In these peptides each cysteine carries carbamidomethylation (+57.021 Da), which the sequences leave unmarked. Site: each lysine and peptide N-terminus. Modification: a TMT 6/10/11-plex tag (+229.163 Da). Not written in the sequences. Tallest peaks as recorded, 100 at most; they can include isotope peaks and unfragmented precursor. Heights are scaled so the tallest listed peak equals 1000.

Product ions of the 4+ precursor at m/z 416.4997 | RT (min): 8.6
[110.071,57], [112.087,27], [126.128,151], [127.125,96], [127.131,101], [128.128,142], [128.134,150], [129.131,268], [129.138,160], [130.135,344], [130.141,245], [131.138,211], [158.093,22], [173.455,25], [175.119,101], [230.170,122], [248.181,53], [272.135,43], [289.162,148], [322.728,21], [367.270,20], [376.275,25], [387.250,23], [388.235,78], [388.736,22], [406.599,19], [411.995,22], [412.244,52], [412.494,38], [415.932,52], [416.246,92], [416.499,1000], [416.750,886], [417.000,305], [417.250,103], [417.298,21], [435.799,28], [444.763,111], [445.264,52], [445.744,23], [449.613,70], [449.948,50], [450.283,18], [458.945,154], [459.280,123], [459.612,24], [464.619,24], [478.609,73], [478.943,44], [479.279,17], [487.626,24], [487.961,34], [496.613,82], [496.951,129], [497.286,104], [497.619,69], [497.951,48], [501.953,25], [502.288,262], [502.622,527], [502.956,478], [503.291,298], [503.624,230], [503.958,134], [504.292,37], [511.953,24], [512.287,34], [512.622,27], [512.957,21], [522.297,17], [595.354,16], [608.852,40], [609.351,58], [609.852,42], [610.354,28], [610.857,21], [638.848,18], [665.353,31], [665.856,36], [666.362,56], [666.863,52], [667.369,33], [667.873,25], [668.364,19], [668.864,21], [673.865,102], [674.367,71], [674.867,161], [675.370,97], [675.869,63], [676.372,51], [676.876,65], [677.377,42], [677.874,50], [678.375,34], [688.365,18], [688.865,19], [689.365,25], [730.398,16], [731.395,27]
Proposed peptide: GKEDKENR [0.99]
Matched intensity: 54%
Cleavages seen: 5 of 7
Protein match: E3 ubiquitin-protein ligase HUWE1 (HUWE1, Q7Z6Z7)
Residues: 2708-2715
Species: Homo sapiens
Precursor neutral mass: 1661.970 Da
Order not shown by the fragments: G1-K2, K5-E6
Annotation: 112.087 is R-NH3 immonium; 126.128 is reporter ion; 127.125 is reporter ion; 127.131 is reporter ion; 128.128 is reporter ion; 128.134 is reporter ion; 129.131 is reporter ion; 129.138 is reporter ion; 130.135 is reporter ion; 130.141 is reporter ion; 131.138 is reporter ion; 158.093 is y1-NH3+; 175.119 is y1+; 230.170 is cleaved tag; 272.135 is y2-NH3+; 289.162 is y2+; 322.728 is b2++; 387.250 is b3++; 388.235 is y4++; 388.736 is y4++ isotope; 411.995 is prec-H2O++++; 412.244 is prec-NH3++++; 412.494 is prec-NH3++++ isotope; 416.499 is prec++++; 416.750 is prec++++ isotope; 417.000 is prec++++ 2nd isotope; 417.250 is prec++++ 3rd isotope; 444.763 is b4++; 445.264 is b4++ isotope; 445.744 is y5++; 458.945 is b6+++; 459.280 is b6+++ isotope; 459.612 is b6+++ 2nd isotope

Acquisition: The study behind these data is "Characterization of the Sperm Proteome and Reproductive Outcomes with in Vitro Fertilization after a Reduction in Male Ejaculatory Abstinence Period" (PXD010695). The analysed material came from Homo sapiens. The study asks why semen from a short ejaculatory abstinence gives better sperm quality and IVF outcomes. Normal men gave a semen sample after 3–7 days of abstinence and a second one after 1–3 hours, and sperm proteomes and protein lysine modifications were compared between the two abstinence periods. Sample details: material: sperm from semen; clinical group: normal. The digest was prepared with trypsin. Acquisition: HCD on Orbitrap Fusion.